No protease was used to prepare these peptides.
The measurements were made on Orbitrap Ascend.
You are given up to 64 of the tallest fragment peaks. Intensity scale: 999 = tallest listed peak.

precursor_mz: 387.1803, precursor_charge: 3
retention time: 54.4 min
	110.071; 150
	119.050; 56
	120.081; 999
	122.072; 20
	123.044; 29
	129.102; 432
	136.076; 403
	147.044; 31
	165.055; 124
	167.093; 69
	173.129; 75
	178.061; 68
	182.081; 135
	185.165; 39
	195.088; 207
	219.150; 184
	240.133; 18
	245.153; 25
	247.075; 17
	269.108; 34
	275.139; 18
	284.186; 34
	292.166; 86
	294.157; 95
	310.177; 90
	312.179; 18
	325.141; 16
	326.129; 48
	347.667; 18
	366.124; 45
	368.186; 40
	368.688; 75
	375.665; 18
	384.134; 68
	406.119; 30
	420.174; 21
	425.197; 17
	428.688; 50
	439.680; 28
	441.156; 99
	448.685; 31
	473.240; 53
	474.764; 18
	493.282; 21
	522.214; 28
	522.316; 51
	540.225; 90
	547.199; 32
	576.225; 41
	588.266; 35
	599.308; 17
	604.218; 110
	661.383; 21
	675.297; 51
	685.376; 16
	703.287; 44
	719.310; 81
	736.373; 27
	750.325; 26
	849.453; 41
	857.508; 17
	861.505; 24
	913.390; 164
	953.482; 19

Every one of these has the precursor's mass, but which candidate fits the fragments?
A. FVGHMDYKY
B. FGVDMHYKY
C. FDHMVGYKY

FVGHMDYKY, listed as A. How many b and y ions does each candidate match? 7 for A, 4 for B and 3 for C.

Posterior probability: 99%
Peak assignments:
m/z 120.08: F immonium
m/z 136.08: Y immonium
m/z 195.09: internal GH
m/z 219.15: a2
m/z 913.39: y7
m/z 110.07: H immonium
m/z 182.08: y1
m/z 441.16: internal GHMD
m/z 294.16: internal VGH
m/z 310.18: y2
m/z 292.17: y2-H2O
m/z 719.31: y5
m/z 167.09: internal GH-CO
m/z 384.13: internal HMD
m/z 473.24: y3
m/z 428.69: y6 2+
m/z 326.13: internal GHM
m/z 588.27: y4
m/z 269.11: internal HM
m/z 547.20: internal HMDY
m/z 448.69: y7-NH3 2+
m/z 420.17: y6-NH3 2+
m/z 247.08: internal MD
m/z 425.20: internal VGHM